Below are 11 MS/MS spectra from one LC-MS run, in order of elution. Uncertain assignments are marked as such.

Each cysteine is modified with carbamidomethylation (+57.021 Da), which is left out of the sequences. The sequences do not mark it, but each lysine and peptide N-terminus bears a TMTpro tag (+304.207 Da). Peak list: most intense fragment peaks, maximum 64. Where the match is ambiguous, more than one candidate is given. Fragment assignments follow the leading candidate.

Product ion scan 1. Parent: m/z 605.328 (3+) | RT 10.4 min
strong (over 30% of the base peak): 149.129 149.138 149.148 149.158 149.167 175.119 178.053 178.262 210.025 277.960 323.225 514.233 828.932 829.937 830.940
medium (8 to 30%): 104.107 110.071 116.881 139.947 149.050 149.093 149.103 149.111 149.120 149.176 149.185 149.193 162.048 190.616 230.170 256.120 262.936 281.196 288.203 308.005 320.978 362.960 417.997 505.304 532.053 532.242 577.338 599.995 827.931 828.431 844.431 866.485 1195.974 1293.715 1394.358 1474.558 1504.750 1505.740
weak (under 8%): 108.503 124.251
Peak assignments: none
Possible sequences: none found

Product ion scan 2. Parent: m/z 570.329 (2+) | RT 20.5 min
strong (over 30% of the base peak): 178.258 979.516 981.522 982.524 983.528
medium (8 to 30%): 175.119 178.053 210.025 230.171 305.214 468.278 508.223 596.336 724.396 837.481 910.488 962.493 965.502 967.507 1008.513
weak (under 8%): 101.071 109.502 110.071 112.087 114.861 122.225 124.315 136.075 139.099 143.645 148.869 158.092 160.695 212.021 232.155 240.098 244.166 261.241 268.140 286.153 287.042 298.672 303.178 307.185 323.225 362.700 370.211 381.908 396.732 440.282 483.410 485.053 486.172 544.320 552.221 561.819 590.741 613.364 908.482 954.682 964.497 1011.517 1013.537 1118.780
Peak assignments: none
Possible sequences: unknown

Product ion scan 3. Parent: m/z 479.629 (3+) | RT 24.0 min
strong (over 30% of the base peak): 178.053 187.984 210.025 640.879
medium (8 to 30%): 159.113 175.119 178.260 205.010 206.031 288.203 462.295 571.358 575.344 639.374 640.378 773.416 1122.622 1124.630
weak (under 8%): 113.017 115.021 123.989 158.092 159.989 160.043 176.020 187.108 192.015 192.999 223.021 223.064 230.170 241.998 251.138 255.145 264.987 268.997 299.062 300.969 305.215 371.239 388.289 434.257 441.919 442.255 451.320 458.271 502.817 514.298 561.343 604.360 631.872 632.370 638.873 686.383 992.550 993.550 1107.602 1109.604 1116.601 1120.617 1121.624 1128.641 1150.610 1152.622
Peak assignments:
- y1, 175.119
- y2, 288.203
- y4, 514.298
- b1, 434.257
- b3 2+, 462.295
- b5 2+, 575.344
- y1-NH3, 158.092
- cleaved tag, 305.215
Possible sequences:
- EGKPELR | low

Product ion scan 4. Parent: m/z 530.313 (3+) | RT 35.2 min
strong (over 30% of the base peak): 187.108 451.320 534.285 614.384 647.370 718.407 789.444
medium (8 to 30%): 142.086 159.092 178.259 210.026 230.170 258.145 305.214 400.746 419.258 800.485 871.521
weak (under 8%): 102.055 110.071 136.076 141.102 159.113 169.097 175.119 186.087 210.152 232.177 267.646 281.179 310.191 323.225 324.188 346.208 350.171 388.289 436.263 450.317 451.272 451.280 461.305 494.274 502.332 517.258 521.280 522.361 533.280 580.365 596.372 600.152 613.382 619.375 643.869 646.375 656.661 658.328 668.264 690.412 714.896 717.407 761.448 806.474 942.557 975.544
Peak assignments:
- y1, 451.320
- y2, 580.365
- y5, 871.521
- y5 2+, 436.263
- y6, 942.557
- b4, 647.370
- b5, 718.407
- a4, 619.375
- a5, 690.412
- E immonium, 102.055
- cleaved tag, 305.214
Possible sequences:
- TGPSAPPPEK | very low

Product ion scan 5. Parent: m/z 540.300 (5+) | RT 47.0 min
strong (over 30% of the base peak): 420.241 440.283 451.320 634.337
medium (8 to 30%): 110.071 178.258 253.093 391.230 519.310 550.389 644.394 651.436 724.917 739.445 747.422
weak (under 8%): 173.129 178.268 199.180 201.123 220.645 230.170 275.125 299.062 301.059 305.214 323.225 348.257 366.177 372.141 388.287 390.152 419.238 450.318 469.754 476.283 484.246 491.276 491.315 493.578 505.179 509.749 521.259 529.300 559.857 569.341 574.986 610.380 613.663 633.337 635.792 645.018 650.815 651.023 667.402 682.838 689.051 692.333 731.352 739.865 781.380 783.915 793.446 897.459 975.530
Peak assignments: none
Possible sequences: unknown

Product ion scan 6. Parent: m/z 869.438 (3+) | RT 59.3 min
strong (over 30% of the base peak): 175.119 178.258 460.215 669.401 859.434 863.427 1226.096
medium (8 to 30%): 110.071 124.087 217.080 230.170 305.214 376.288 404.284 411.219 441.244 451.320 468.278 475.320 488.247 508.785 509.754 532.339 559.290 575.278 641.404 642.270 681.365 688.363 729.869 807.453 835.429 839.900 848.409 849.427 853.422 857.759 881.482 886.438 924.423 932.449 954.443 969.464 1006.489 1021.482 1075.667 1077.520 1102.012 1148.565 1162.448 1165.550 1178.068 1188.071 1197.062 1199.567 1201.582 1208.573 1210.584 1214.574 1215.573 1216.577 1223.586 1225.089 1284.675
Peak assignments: none
Possible sequences: unassigned

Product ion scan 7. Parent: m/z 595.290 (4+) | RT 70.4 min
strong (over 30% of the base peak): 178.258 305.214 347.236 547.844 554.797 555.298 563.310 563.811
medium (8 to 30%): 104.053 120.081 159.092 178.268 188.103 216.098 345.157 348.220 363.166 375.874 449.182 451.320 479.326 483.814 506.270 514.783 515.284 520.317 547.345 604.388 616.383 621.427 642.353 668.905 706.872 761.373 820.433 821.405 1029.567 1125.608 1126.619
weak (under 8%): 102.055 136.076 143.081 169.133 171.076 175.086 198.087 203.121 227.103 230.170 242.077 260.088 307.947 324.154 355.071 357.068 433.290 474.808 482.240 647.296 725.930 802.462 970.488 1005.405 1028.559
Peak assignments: none
Possible sequences: no peptide assigned

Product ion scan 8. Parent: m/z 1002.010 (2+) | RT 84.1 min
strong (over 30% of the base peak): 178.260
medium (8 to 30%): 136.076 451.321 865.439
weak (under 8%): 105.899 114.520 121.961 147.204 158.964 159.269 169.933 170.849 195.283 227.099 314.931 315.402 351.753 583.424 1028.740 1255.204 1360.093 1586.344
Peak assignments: none
Possible sequences: unknown

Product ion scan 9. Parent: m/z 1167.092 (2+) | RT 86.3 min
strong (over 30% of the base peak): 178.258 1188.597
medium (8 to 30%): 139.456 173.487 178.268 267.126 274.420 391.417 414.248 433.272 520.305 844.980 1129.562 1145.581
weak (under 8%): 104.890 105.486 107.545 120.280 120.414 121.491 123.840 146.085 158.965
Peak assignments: none
Possible sequences: no reliable match

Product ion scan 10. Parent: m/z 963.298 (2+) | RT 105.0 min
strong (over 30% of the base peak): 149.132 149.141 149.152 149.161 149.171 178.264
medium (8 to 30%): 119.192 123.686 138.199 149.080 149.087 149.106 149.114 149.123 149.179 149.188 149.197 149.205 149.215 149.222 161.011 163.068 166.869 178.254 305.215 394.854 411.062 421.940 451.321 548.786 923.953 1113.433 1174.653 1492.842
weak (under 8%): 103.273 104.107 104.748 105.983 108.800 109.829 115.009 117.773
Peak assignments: none
Possible sequences: none found

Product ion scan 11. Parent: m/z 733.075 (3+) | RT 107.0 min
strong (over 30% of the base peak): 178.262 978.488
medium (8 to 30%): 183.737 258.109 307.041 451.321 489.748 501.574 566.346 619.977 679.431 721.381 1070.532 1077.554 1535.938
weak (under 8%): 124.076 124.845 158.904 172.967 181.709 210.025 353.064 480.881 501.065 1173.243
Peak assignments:
- y1, 451.321
- y2, 566.346
- y3, 679.431
- b3, 721.381
- b6, 978.488
- b7, 1077.554
- AEG internal, 258.109
Possible sequences:
- WETAEGVLQEALDK | fairly high
Theoretical neutral mass: 2196.1923 Da | Protein match: Coatomer subunit epsilon (Cope, O89079)

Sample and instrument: The sample derives from Mus musculus. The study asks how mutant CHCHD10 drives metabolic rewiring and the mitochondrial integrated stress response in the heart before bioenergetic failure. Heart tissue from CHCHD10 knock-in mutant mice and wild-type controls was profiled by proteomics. Digest: trypsin. Fragmentation was carried out by HCD, with Orbitrap Fusion Lumos as the instrument.